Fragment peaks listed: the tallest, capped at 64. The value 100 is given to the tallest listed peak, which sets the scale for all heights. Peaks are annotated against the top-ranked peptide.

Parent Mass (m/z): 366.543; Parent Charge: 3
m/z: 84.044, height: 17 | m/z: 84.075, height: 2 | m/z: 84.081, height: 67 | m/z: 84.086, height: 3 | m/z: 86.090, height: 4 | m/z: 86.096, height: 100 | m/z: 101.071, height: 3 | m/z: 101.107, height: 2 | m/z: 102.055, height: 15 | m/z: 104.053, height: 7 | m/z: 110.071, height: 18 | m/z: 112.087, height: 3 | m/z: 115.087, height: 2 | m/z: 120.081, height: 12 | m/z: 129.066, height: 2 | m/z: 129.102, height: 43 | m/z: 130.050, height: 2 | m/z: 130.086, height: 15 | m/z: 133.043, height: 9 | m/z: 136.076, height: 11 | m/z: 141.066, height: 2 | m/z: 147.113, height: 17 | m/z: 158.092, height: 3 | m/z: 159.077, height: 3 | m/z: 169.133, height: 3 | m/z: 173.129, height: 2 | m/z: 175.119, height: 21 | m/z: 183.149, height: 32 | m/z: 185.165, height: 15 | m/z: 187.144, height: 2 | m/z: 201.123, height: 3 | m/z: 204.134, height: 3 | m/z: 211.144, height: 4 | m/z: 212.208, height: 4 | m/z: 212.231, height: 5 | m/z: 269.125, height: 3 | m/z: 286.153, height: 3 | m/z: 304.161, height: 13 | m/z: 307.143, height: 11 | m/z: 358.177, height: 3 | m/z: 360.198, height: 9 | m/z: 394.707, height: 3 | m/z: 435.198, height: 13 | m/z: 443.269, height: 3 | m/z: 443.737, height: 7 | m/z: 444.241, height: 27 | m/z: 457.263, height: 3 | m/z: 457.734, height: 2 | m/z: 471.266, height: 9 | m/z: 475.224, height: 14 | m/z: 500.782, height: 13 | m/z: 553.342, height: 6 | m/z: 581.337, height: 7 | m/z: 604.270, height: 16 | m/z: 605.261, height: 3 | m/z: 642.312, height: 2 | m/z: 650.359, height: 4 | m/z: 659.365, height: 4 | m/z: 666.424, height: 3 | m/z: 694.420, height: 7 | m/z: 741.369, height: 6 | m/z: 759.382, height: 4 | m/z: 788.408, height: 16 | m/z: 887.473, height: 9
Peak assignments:
- E-H2O immonium, 84.04
- K-NH3 immonium, 84.08
- L/I immonium, 86.10
- K immonium, 101.11
- E immonium, 102.06
- R-NH3 immonium, 112.09
- y1-H2O, 129.10
- y1-NH3, 130.09
- C(cam) immonium, 133.04
- y1, 147.11
- a2, 183.15
- b2, 211.14
- y2, 307.14
- y6²⁺, 394.71
- y7²⁺, 444.24
- y8²⁺, 500.78
- y5, 659.37
- y6, 788.41
- y7, 887.47
Candidates, best first:
1. PIVERPVC[Carbamidomethyl]K, 0.75
2. PLVERPVC[Carbamidomethyl]K, 0.20
Neutral mass: 1096.607 Da

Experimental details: Organism: Homo sapiens. Conditions of this sample: material: aortic valve leaflet; extract: 4 M guanidine hydrochloride extract (core matrisome), deglycosylated. Proteolytic enzyme: trypsin. Spectra were acquired by HCD fragmentation; the instrument was Q Exactive HF.